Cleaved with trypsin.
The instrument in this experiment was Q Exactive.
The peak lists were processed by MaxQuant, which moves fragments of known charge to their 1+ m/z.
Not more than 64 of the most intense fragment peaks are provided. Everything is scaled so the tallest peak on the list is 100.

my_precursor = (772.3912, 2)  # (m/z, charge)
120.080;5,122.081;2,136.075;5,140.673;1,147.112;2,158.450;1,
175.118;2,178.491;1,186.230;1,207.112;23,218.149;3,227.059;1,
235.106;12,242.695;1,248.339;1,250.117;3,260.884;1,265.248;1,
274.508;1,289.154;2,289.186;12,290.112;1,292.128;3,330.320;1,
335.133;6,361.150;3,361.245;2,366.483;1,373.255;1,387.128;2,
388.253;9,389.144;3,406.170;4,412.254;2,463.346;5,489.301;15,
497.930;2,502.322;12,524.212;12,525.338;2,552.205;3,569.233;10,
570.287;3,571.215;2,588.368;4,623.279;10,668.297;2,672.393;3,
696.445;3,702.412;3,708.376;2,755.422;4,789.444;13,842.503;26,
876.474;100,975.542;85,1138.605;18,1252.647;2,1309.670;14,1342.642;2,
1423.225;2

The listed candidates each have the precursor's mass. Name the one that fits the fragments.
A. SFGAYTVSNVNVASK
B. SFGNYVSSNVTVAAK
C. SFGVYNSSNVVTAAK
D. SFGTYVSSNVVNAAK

Result: B, SFGNYVSSNVTVAAK.

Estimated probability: 0.99
Fragment matches:
- 120.080: immonium F
- 136.075: immonium Y
- 147.112: y1
- 207.112: a2
- 218.149: y2
- 235.106: b2
- 289.186: y3
- 292.128: b3
- 335.133: int GNY
- 388.253: y4
- 389.144: b4-NH3
- 406.170: b4
- 489.301: y5
- 552.205: b5-NH3
- 569.233: b5
- 588.368: y6
- 668.297: b6
- 702.412: y7
- 789.444: y8
- 876.474: y9
- 975.542: y10
- 1138.605: y11
- 1252.647: y12
- 1309.670: y13